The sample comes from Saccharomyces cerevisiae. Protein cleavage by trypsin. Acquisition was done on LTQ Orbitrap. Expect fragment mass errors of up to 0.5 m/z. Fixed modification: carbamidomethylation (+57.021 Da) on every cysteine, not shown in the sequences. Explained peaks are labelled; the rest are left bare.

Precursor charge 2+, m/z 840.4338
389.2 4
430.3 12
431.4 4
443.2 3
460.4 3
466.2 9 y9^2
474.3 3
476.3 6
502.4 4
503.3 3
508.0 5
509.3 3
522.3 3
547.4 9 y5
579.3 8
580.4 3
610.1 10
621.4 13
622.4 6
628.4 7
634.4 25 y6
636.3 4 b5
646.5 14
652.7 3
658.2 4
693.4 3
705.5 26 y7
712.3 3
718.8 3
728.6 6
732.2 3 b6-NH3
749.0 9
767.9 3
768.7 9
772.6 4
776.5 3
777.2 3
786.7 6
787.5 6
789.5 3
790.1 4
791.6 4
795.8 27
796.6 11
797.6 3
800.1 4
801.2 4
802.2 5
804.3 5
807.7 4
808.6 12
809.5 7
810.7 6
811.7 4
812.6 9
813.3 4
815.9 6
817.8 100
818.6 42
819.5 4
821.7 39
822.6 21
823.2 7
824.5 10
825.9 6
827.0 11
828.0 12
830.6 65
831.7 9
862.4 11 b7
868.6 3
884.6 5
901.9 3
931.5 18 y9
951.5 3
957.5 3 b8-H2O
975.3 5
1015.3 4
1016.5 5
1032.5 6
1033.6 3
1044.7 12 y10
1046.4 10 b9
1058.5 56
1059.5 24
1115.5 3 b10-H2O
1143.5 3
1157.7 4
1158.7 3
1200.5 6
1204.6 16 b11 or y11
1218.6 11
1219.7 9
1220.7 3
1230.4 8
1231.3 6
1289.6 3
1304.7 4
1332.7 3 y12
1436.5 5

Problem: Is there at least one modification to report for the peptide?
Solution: No, none to report.

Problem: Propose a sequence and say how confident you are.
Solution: SPYQCIILASAGLMR 0.95

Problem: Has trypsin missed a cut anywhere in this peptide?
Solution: None present.